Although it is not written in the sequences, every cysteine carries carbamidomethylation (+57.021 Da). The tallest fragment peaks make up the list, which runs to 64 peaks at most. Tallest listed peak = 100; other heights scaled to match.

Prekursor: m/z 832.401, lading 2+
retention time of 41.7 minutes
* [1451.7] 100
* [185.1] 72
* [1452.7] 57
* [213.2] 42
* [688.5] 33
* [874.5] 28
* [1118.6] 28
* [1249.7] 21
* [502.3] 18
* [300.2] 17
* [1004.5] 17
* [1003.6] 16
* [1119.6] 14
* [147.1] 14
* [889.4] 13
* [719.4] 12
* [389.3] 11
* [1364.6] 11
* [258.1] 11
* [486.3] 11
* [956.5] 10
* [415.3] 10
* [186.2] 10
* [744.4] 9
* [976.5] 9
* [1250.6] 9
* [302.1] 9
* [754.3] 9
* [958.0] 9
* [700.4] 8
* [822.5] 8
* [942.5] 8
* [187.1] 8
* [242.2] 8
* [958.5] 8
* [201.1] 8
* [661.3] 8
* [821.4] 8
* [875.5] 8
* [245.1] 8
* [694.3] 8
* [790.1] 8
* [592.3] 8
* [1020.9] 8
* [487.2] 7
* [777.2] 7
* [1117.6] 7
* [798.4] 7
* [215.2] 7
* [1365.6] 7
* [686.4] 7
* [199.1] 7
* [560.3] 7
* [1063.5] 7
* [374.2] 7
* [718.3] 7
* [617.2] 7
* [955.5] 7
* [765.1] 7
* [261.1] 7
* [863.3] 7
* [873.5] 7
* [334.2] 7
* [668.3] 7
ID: IVSDMDEWGEILEK (confident, 99%)
Monoisotopic mass: 1662.7811 Da
Share of listed intensity explained: 62%
Bond coverage: 9 of 13
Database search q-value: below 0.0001
Source protein: SMC domain protein (Nmar_0651, A9A3B8)
Residues: 477-490
Protein's organism: Nitrosopumilus maritimus
Precursor neutral mass: 1662.787 Da
Order not fixed by the main ion series: I1-V2, G9-I11, L12-E13
Peaks accounted for:
147.1  y1
389.3  y3
688.5  y6
874.5  y7
1003.6  y8
1118.6  y9
1249.7  y10
1364.6  y11
1451.7  y12
213.2  b2
300.2  b3
415.3  b4
661.3  b6
976.5  b8
258.1  y2-H2O
958.5  b8-H2O
185.1  a2
502.3  y4 or y8++
875.5  y7 iso1
1119.6  y9 iso1
1250.6  y10 iso1
1365.6  y11 iso1
1452.7  y12 iso1

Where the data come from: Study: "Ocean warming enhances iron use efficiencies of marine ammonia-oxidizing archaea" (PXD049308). The material is from Nitrosopumilus maritimus SCM1. Recorded for this sample: strain: SCM1; material: whole cells; medium: trace metal clean medium with 1 mM ammonia. Peptides were generated by digestion with trypsin. The instrument was Orbitrap Fusion. Fragment masses are of low resolution, good to about 0.5 m/z.